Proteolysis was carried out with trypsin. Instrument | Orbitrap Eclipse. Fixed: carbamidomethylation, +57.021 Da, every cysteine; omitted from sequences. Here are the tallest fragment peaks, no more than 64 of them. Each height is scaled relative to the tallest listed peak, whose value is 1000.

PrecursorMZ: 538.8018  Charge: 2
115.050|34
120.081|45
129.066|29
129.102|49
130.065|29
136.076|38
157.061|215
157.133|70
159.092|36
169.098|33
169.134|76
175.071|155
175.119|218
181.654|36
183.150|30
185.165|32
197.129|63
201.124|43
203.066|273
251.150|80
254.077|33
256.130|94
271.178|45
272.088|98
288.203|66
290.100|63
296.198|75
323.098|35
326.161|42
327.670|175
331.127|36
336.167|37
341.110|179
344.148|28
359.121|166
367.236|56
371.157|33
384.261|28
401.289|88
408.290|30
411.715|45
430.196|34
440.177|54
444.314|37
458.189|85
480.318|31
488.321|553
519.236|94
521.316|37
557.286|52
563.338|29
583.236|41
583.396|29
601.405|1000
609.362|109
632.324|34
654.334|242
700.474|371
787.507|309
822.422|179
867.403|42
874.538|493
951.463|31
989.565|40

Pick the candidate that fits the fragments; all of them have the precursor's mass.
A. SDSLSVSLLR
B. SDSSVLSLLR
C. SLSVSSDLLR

Choice B (SDSSVLSLLR). Count the b and y ions that match: 9 for A, 11 for B and 5 for C.

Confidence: very high, 99%
Fragment assignments:
m/z 601.405: y5+
m/z 488.321: y4+
m/z 874.538: y8+
m/z 700.474: y6+
m/z 787.507: y7+
m/z 203.066: b2+
m/z 175.119: y1+
m/z 359.121: b4-H2O+
m/z 175.071: a2+
m/z 272.088: b3-H2O+
m/z 401.289: y3+
m/z 458.189: b5-H2O+
m/z 288.203: y2+
m/z 290.100: b3+
m/z 271.178: y2-NH3+
m/z 201.124: internal LS
m/z 989.565: y9+
m/z 583.396: y5-H2O+
m/z 384.261: y3-NH3+
Probably co-isolated: LAPVVALEPAPGTHSR/3 at m/z 538.97, with b5+ 480.318, y6+ 654.334, y8+ 822.422, y9+ 951.463